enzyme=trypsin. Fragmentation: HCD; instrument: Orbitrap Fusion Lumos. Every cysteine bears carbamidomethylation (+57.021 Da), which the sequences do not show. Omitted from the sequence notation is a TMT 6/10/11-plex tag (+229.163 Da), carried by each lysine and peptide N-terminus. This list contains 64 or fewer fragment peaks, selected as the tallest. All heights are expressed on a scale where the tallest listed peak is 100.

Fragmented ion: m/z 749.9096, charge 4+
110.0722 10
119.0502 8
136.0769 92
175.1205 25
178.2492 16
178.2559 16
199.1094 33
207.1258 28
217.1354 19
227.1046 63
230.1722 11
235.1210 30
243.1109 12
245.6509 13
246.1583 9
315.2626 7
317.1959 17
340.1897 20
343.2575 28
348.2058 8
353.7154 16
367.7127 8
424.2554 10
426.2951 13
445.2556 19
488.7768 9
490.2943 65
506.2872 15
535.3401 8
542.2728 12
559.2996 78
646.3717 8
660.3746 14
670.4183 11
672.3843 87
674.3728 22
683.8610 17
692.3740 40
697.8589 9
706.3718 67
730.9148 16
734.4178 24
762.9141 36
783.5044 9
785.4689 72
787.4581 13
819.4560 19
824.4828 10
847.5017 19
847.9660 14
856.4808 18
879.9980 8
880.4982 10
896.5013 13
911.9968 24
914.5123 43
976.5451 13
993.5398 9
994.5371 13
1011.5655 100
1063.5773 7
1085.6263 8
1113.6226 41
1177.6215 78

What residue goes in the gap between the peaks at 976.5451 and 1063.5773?
With a residue mass of 87.0320, serine (S) matches the gap of 87.0322.

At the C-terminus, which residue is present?
It is arginine (R).

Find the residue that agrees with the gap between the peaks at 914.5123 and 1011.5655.
The spacing comes out at 97.0532. That corresponds to proline (P), residue mass 97.0528.

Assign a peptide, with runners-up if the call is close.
{"LM(ox)PFIESNPHLLGQYPEILNQAAR": "99%"}

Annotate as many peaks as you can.
175.1205 (y1) | 246.1583 (y2) | 317.1959 (y3) | 445.2556 (y4) | 559.2996 (y5) | 672.3843 (y6) | 785.4689 (y7) | 914.5123 (y8) | 1011.5655 (y9) | 506.2872 (y9(2+)) | 343.2575 (b1) | 490.2943 (b2) | 734.4178 (b4) | 847.5017 (b5) | 976.5451 (b6) | 1063.5773 (b7) | 1177.6215 (b8) | 706.3718 (b10(2+)) | 762.9141 (b11(2+)) | 819.4560 (b12(2+)) | 847.9660 (b13(2+)) | 911.9968 (b14(2+)) | 542.2728 (y5-NH3) | 896.5013 (y8-H2O) | 994.5371 (y9-NH3) | 426.2951 (b2-CH4SO) | 670.4183 (b4-CH4SO) | 783.5044 (b5-CH4SO) | 1113.6226 (b8-CH4SO) | 697.8589 (b10-NH3(2+)) | 315.2626 (a1) | 199.1094 (internal-PE-CO) | 207.1258 (internal-PH-CO) | 227.1046 (internal-PE) | 235.1210 (internal-PH) | 243.1109 (internal-NQ) | 340.1897 (internal-PEI) | 348.2058 (internal-PHL) | 646.3717 (internal-PHLLGQ) | 110.0722 (imm(H)) | 136.0769 (imm(Y)) | 230.1722 (intact tag)

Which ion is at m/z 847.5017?
The peak at m/z 847.5017 belongs to b5, i.e. the first 5 residues (LMPFI), charge 1+.

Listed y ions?
y1, y2, y3, y4, y5, y6, y7, y8 and y9.

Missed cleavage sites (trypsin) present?
Missed sites: 0.